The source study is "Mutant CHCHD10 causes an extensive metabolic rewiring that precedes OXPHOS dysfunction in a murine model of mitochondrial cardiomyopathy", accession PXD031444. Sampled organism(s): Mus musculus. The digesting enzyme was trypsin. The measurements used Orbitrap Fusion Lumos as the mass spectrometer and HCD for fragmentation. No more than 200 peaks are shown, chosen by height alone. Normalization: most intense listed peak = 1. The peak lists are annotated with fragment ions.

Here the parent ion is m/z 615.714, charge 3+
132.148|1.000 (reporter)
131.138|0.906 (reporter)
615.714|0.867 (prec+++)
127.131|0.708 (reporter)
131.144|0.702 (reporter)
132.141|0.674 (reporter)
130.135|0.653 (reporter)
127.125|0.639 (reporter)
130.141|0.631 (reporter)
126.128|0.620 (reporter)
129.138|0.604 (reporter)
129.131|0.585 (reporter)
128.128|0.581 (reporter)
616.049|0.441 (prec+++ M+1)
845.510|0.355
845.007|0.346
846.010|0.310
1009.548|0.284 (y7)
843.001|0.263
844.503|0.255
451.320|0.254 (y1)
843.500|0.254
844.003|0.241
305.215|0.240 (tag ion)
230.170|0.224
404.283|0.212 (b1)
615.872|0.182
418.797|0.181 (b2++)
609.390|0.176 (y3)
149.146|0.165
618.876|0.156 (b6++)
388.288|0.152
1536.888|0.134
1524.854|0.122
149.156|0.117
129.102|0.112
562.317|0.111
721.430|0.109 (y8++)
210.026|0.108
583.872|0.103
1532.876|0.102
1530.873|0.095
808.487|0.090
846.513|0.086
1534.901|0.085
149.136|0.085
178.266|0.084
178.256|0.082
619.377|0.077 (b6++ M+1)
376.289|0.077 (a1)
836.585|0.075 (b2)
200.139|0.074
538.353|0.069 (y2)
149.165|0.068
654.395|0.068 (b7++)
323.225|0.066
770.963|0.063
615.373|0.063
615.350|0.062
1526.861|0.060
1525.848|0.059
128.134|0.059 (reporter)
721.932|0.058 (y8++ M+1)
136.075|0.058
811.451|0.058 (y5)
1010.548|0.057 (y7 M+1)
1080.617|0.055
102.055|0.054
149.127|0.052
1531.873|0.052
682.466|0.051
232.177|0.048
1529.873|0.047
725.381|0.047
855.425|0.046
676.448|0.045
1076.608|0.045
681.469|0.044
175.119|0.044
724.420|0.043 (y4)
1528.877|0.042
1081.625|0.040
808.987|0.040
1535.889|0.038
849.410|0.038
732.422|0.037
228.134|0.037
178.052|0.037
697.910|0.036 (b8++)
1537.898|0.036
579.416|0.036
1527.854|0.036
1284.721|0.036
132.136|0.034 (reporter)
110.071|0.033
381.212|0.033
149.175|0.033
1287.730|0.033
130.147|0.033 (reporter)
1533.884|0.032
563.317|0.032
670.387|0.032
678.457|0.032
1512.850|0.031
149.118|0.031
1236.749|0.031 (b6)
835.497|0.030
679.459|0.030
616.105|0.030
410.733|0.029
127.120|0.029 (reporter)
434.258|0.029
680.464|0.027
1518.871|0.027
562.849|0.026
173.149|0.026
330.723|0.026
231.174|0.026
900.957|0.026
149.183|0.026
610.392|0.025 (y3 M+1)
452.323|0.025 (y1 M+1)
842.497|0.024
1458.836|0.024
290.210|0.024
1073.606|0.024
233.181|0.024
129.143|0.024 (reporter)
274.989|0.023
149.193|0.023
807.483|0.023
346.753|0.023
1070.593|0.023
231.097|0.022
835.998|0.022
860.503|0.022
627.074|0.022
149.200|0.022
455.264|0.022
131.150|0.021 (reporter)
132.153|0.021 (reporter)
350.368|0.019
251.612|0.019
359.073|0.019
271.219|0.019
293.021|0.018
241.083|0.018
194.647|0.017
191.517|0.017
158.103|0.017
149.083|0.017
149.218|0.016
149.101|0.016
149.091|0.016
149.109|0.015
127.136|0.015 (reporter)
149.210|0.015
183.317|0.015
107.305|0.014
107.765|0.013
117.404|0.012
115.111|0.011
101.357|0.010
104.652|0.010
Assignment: [TMTpro]-VK[TMTpro]PTSDASK[TMTpro]
How sure: 99%
Modified residues: a TMTpro tag on the N-terminus, a TMTpro tag on K2 and a TMTpro tag on K9; Theoretical neutral mass: 1844.1189 Da; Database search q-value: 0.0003; Protein's organism: Mus musculus; Order taken from the database: P3-T4